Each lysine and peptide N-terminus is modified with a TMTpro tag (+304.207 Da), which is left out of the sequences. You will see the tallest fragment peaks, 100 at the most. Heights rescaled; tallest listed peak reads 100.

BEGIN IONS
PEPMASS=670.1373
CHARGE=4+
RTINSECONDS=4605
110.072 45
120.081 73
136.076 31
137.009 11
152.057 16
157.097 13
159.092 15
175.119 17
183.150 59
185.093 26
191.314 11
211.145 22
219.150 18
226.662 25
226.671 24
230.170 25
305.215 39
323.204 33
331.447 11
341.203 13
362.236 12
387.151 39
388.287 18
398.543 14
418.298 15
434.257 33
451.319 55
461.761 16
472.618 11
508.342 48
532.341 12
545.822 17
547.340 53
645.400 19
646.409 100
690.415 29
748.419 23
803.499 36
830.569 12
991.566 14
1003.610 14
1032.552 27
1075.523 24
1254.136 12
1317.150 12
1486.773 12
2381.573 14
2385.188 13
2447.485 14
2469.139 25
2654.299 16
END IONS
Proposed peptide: ELVPSSDPIVFVVGAFAHGK
Confidence: good, 90%
Mods: only the fixed ones
Chemical formula: C113[13C]14H199N25[15N]4O33
Theoretical neutral mass: 2676.5136 Da
Precursor mass error: +2.4 ppm
Intensity explained: 56%
Backbone bonds with an ion: 9 of 19
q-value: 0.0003
Protein's organism: Homo sapiens
Order taken from the database: P4-D7, P8-V12, G14-A17
Explained peaks:
646.409  b3
120.081  imm F
183.150  internal-PI-CO
451.319  y1
547.340  b2
508.342  y2
110.072  imm H
387.151  internal-PSSD
305.215  intact tag
323.204  y3^2
434.257  b1
1032.552  b7
185.093  internal-PS
211.145  internal-PI
645.400  y3
545.822  y8^2
991.566  y7
157.097  internal-VG

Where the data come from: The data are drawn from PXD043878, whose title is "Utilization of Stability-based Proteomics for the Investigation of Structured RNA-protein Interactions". organism=Homo sapiens. Sample conditions: strain: LNCaP; material: nuclear lysate. Protease: trypsin. These are HCD spectra acquired on Orbitrap Exploris 480.